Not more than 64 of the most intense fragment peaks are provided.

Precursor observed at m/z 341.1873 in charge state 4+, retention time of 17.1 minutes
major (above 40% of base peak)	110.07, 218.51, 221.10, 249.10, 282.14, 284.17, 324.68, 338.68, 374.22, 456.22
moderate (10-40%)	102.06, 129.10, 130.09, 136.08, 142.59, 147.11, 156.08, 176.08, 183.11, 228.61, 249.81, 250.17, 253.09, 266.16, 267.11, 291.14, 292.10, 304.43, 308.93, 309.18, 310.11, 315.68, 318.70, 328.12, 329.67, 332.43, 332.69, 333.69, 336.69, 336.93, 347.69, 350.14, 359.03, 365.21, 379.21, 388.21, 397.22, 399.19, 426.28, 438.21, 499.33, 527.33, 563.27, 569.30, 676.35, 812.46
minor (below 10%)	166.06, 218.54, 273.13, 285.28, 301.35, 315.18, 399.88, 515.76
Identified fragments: 147.11 is y1; 284.17 is y2; 142.59 is y2 2+; 399.19 is y3; 456.22 is y4; 228.61 is y4 2+; 569.30 is y5; 308.93 is y11 4+; 267.11 is b2; 291.14 is b5 2+; 347.69 is b6 2+; 397.22 is b7 2+; 129.10 is y1-H2O; 130.09 is y1-NH3; 266.16 is y2-H2O; 438.21 is y4-H2O; 249.10 is b2-H2O; 350.14 is b3-H2O; 563.27 is b5-H2O; 282.14 is b5-H2O 2+; 676.35 is b6-H2O; 338.68 is b6-H2O 2+; 388.21 is b7-H2O 2+; 102.06 is a1; 336.69 is precursor-H2O 4+; 336.93 is precursor-NH3 4+; 253.09 is internal DH; 310.11 is internal GDH; 315.18 is internal TGR; 426.28 is internal GRLV; 110.07 is imm H
Candidate: EHTGRLVIGDHK
Certainty: high, 99%
Could also be: none found
Formula: C58H96N20O18
Calculated monoisotopic mass: 1360.7211 Da
Intensity explained: 58%
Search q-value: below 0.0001
Residues whose order the peaks leave open: T3-R5

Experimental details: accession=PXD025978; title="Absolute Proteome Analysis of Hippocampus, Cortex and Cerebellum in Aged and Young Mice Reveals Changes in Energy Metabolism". The sample was taken from Mus musculus. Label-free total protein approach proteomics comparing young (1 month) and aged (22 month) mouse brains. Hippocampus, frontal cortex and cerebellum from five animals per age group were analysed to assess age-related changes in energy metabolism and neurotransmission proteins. Recorded for this sample: strain: C57BL/10J; extract: SDS lysate, MED FASP LysC and trypsin digest. Digested with trypsin. The measurements used Q Exactive HF as the mass spectrometer and HCD for fragmentation.